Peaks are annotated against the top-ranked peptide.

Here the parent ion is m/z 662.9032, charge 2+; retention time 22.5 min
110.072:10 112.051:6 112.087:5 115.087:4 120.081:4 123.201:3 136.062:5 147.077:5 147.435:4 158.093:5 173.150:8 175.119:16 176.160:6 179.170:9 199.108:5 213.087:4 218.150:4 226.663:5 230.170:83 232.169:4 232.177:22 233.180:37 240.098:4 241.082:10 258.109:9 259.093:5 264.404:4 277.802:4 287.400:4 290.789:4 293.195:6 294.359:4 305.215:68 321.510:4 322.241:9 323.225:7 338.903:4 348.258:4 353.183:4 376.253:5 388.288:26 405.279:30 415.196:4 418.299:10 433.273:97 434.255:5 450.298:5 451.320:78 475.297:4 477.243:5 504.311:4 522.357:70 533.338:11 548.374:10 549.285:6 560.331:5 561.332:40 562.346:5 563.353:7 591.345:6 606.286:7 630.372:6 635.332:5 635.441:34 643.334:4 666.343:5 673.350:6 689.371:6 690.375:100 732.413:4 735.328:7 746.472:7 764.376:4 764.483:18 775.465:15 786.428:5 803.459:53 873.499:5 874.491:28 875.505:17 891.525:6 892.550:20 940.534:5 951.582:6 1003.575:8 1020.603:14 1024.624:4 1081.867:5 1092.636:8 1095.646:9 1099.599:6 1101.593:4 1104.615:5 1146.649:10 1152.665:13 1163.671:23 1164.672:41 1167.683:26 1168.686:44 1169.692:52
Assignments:
m/z 451.32: y1
m/z 522.36: y2
m/z 635.44: y3
m/z 892.55: y6
m/z 376.25: b1
m/z 433.27: b2
m/z 504.31: b3
m/z 690.38: b5
m/z 803.46: b6
m/z 874.49: b7
m/z 348.26: a1
m/z 405.28: a2
m/z 775.47: a6
m/z 258.11: int. ADA
m/z 305.22: tag ion
Possible peptides:
- (tmtpro)-AGADALAK(tmtpro) [0.95]
PTMs: a TMTpro tag on the N-terminus and a TMTpro tag on K8
Monoisotopic mass: 1323.8007 Da
Error: -6.7 ppm
Share of listed intensity explained: 41%
Backbone bonds with an ion: 6 of 7
Precursor neutral mass: 1323.792 Da
Cleavage: one end was not made by the enzyme
Stretches of unproven order: D4-A5

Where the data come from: Sample species: Homo sapiens. Sample conditions: strain: LNCaP; material: nuclear lysate. Proteolytic enzyme: trypsin. The peptide ions were fragmented by HCD; the mass spectrometer was Orbitrap Exploris 480.